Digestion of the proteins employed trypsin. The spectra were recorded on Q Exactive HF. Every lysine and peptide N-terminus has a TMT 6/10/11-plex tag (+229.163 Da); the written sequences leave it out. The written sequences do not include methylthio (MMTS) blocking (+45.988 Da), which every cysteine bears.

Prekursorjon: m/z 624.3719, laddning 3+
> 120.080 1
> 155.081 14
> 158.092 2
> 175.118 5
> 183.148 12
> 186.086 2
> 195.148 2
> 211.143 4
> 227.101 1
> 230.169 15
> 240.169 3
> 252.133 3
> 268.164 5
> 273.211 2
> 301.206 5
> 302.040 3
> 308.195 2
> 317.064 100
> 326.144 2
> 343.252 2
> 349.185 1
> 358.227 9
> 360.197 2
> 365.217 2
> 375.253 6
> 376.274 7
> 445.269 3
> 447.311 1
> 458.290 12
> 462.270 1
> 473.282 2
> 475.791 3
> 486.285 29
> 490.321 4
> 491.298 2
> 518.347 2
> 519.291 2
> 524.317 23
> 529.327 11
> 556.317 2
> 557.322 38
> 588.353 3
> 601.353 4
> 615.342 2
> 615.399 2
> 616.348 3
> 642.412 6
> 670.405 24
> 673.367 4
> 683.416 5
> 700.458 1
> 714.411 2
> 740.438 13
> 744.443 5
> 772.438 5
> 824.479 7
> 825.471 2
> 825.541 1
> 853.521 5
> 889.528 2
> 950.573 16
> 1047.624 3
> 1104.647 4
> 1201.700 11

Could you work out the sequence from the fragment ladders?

Precursor m/z 624.3719, charge 3+, neutral mass 1870.094 Da.

For the y series, read from the C-terminus and start from water plus a proton (19.018):
y1 175.118: +156.100 = R
y3 360.197: +185.079 = tentatively A + N, or G + Q, order unknown
y4 473.282: +113.085 = L/I
y6 683.416: +210.134 = tentatively L/I + P, order unknown
y7 740.438: +57.022 = G
y8 853.521: +113.083 = L/I
y9 950.573: +97.052 = P
y10 1047.624: +97.051 = P
y11 1104.647: +57.023 = G
y12 1201.700: +97.053 = P
Difference between MH+ and the last y ion: 669.40 = a gap, not read here

b series, reading in from the N-terminus, initial value a proton (1.007):
b1 301.206: +300.199 = A with the terminal +229.16
b2 358.227: +57.021 = G
b3 486.285: +128.058 = Q
b4 557.322: +71.037 = A
b5 670.405: +113.083 = L/I
b7 824.479: +154.074 = tentatively G + P, order unknown

Combined: AGQALPGPPLG<gap 210.134>L<gap 185.079>R. These steps give only the mass of each gap. Read L as L or I.

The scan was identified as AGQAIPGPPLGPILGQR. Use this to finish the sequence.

210.134 = PI (calculated 210.137)
185.079 = GQ (calculated 185.080)
Calculated mass 1870.099 Da; observed 1870.094 Da.

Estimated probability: 99%
Annotation:
- b4, 557.32
- b3, 486.29
- b5, 670.41
- y10²⁺, 524.32
- y9, 950.57
- whole tag, 230.17
- int(PG), 155.08
- y7, 740.44
- a3, 458.29
- int(IP-CO), 183.15
- a4, 529.33
- y12, 1201.70
- b2, 358.23
- b7, 824.48
- a5, 642.41
- y6, 683.42
- int(IPG), 268.16
- b1, 301.21
- y1, 175.12
- y8, 853.52
- y12²⁺, 601.35
- int(IP), 211.14
- y11, 1104.65
- y10, 1047.62
- int(PGP), 252.13
- y9²⁺, 475.79
- int(IPGP), 365.22
- a1, 273.21
- y4, 473.28
- int(PPL), 308.20
- y3, 360.20
- int(PGPPLG), 519.29
- int(GQ), 186.09
- y1-NH3, 158.09
- int(PGPPL), 462.27
- int(PGPP), 349.19